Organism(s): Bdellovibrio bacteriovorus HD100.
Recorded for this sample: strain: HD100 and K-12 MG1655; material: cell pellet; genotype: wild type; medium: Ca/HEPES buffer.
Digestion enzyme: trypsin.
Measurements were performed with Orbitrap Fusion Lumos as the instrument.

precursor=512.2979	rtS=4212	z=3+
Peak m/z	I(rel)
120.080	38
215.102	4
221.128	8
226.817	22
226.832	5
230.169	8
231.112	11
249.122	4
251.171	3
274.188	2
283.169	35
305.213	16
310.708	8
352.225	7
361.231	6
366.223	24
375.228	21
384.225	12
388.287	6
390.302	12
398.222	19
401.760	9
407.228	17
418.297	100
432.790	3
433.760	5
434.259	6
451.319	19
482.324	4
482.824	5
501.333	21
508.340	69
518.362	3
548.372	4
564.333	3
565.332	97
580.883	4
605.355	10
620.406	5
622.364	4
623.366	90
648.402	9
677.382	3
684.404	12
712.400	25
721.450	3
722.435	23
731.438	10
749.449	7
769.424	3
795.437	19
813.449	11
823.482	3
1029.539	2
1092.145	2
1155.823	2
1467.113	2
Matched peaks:
ion	m/z
imm(F)	120.080
internal VD	215.102
internal FT-CO	221.128
internal FT-H2O	231.112
internal FT	249.122
tag ion	305.213
a1	390.302
b1	418.297
y1	451.319
b2-CH4SO	501.333
y2	508.340
b2	565.332
y3-H2O	605.355
y3	623.366
b3-CH4SO	648.402
a3	684.404
b3	712.400
y4	722.435
b4-CH4SO	749.449
b4-H2O	795.437
b4	813.449
y5	823.482
Peptide call: (+304.21)-LM(+15.99)FTVDGK(+304.21)
Chance of being right: 99%
PTMs: a TMTpro tag on the N-terminus, oxidation on M2 and a TMTpro tag on K8
Formula: C57[13C]14H117N11[15N]4O19S
Mass error: -0.2 ppm
Share of listed intensity explained: 69%
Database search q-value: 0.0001
From protein: Flagellar hook protein FlgE (flgE, Q6MHY9)
Location: 242-249
Taxon: Bdellovibrio bacteriovorus
Stretches of unproven order: none